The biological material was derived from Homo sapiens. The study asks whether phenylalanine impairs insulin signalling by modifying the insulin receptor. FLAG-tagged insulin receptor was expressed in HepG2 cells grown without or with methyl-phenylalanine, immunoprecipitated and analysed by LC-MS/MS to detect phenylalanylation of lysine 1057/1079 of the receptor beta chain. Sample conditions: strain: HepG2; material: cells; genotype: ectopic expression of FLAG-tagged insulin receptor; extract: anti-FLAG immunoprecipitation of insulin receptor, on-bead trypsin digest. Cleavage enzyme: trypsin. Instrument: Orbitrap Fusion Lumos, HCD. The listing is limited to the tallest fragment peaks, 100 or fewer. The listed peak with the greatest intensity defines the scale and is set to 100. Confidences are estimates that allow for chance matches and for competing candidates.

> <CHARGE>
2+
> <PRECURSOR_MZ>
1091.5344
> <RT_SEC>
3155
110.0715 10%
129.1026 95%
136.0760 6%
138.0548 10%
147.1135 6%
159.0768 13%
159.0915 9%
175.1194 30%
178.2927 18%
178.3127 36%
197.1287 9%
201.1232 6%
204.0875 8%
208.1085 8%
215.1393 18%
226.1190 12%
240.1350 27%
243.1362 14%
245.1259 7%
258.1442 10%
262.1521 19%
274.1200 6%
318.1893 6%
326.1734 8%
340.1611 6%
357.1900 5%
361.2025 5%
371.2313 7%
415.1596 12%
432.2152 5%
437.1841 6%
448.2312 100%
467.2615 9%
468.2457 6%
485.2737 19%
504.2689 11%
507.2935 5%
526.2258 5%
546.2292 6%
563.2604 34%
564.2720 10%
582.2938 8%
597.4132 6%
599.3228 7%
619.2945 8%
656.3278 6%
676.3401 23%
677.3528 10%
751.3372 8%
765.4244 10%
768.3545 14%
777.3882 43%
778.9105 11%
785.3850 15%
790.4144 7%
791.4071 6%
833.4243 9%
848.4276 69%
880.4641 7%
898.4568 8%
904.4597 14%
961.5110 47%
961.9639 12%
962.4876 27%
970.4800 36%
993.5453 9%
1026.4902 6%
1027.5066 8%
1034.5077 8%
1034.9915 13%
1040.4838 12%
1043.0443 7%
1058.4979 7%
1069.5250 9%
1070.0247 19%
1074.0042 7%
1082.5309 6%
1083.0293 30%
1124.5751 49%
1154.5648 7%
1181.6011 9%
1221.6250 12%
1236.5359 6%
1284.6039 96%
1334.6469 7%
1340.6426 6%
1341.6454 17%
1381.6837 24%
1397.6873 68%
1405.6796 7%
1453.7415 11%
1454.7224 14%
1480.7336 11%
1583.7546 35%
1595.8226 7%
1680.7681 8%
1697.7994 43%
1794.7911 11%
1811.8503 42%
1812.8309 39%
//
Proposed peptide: IEKNNE(cam)LC(cam)YLATIDWSR (prob. 0.90)
Modified residues: carbamidomethylation on E6 and carbamidomethylation on C8 | Calculated monoisotopic mass: 2181.0525 Da | Precursor mass error: +0.8 ppm | Share of listed intensity explained: 62% | Cleavages seen: 16 of 16 | Protein match: Insulin receptor (INSR, P06213) | Species: Homo sapiens
Ion assignments:
175.1194  y1
262.1521  y2
448.2312  y3
563.2604  y4
676.3401  y5
777.3882  y6
848.4276  y7
961.5110  y8
1124.5751  y9
1284.6039  y10
1397.6873  y11
1583.7546  y12
1697.7994  y13
1811.8503  y14
970.4800  y15++
1034.9915  y16++
243.1362  b2
371.2313  b3
485.2737  b4
599.3228  b5
785.3850  b6
898.4568  b7
1058.4979  b8
1334.6469  b10
1405.6796  b11
245.1259  y2-NH3
546.2292  y4-NH3
1680.7681  y13-NH3
1794.7911  y14-NH3
961.9639  y15-NH3++
1026.4902  y16-NH3++
467.2615  b4-H2O
468.2457  b4-NH3
582.2938  b5-NH3
768.3545  b6-NH3
880.4641  b7-H2O
1040.4838  b8-H2O
215.1393  a2
1082.5309  precursor-H2O++
1083.0293  precursor-NH3++
240.1350  int EK-H2O
258.1442  int EK
274.1200  int WS
357.1900  int KNN
415.1596  int NNE(cam)
437.1841  int LC(cam)Y
136.0760  imm(Y)
159.0915  imm(W)